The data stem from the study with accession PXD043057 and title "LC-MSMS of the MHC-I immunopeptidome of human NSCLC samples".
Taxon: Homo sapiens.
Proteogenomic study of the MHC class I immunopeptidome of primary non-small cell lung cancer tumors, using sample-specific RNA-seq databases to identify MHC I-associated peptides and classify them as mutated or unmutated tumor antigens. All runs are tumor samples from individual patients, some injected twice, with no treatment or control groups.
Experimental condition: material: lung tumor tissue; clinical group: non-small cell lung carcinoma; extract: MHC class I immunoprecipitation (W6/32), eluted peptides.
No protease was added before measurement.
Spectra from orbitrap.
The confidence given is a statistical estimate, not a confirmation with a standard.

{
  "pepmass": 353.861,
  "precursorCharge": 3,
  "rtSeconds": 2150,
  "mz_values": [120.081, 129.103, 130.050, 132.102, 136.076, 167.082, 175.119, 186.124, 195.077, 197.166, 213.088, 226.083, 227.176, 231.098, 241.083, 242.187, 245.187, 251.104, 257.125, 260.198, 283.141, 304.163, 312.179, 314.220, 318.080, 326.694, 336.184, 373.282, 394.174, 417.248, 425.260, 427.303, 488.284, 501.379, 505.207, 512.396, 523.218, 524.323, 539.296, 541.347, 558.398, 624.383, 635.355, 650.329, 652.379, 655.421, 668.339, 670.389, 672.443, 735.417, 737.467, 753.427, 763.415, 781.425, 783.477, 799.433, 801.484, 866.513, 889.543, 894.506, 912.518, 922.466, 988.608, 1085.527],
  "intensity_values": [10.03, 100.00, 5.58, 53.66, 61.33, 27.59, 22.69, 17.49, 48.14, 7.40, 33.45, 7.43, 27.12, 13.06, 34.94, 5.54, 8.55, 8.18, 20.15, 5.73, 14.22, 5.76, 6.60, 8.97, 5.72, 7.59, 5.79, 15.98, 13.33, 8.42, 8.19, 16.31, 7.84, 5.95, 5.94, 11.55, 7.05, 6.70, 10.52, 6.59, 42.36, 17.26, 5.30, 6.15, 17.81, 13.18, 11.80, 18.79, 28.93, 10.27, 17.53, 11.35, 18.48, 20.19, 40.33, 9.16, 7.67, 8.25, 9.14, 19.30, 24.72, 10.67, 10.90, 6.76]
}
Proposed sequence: EEENGKKLI
ID confidence: 0.99
Molecular formula: C45H78N12O17
Peak labels:
  132.102 y1
  227.176 y2-18
  231.098 a2
  241.083 b2-18
  245.187 y2
  314.220 internal GKK
  373.282 y3
  427.303 internal GKKL
  501.379 y4
  558.398 y5
  655.421 y6-17
  672.443 y6
  783.477 y7-18
  801.484 y7
  912.518 y8-18